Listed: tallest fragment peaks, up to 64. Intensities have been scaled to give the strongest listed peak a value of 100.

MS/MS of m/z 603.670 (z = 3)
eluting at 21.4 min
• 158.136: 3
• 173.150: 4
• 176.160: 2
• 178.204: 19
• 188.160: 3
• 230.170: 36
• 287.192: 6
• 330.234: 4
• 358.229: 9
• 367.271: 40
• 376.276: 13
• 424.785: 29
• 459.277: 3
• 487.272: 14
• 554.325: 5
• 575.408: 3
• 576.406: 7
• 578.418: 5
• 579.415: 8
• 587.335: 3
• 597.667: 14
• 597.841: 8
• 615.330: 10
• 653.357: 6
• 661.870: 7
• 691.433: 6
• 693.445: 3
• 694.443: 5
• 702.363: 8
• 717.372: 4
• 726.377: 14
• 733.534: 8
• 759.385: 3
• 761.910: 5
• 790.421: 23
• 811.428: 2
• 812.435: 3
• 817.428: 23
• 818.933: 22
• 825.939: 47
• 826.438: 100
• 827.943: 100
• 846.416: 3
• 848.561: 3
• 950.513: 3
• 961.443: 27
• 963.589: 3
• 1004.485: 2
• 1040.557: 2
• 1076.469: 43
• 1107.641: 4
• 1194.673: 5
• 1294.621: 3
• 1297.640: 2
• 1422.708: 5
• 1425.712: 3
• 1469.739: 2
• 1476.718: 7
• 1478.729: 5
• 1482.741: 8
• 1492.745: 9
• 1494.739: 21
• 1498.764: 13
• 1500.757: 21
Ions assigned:
y1 +K[+229.1629]: 376.276
y2 +K[+229.1629]: 733.534
y2(2+): 367.271
y3 +D: 848.561
y3(2+): 424.785
y4 +D: 963.589
y6 +GS: 1107.641
y6(2+): 554.325
y7 +S: 1194.673
y7(2+): 597.841
y8(2+) +Q: 661.870
y10(2+) +AE: 761.910
b1 +[+229.1629]-G: 287.192
b2 +A: 358.229
b3 +E: 487.272
b4 +Q: 615.330
b5 +S: 702.363
b6 +G: 759.385
b7 +S: 846.416
b8 +D: 961.443
b9 +D: 1076.469
b10(2+) +K[+229.1629]: 717.372
y8-NH3(2+): 653.357
a2: 330.234
a3: 459.277
a4: 587.335
precursor-H2O(3+): 597.667
tag ion: 230.170
Best hit: [+229.1629]-GAEQSGSDDK[+229.1629]K[+229.1629]
Match confidence: confident
Competing matches: nothing close
Formula: C67[13C]12H132N17[15N]3O27 | Intensity explained: 39% | Bond coverage: 10 of 10 | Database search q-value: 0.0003 | Protein match: Acyl-CoA-binding domain-containing protein 5 (Acbd5, Q5XG73) | Location: 202-212 | Taxon: Mus musculus | Precursor neutral mass: 1807.988 Da | Order not fixed by the main ion series: none

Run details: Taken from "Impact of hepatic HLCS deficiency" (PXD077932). The material is from Mus musculus. Cleaved with trypsin. Instrument: Orbitrap Fusion Lumos; fragmentation: HCD.